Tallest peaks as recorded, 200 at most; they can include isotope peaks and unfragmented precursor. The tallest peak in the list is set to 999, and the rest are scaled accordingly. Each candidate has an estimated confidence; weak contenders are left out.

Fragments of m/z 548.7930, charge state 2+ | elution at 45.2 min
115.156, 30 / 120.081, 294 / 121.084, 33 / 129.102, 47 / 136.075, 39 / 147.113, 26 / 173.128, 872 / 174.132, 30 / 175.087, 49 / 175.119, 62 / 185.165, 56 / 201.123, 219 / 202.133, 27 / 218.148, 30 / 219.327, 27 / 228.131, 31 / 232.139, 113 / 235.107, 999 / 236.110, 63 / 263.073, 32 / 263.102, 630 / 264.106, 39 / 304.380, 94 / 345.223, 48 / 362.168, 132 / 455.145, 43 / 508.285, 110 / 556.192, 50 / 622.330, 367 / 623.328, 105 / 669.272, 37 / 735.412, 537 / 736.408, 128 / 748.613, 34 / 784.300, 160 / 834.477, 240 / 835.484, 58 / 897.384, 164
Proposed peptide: DFVINYLGR (confident, 99%)
Modified residues: none | Formula: C51H77N13O14 | Monoisotopic mass: 1095.5713 Da | Matched intensity: 64% | Bonds covered: 7 of 8 | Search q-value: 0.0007 | Observed mass: 1095.571 Da
Annotation: 120.081: Imm-F; 121.084: Imm-F 13C; 136.075: Imm-Y; 175.119: y1; 228.131: int IN; 232.139: y2; 235.107: a2; 236.110: a2 13C; 263.102: b2; 264.106: b2 13C; 345.223: y3; 362.168: b3; 508.285: y4; 622.330: y5; 623.328: y5 13C; 735.412: y6; 834.477: y7; 835.484: y7 13C

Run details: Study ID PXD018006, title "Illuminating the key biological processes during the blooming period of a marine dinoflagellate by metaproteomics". The analysed material came from Prorocentrum donghaiense. Experimental condition: material: cells (field phytoplankton); setting: coastal sea, dinoflagellate bloom area; extract: tryptic peptides, high-pH reversed-phase fraction. Protein digestion was performed with trypsin. Precursors were fragmented using HCD; instrument: Q Exactive HF.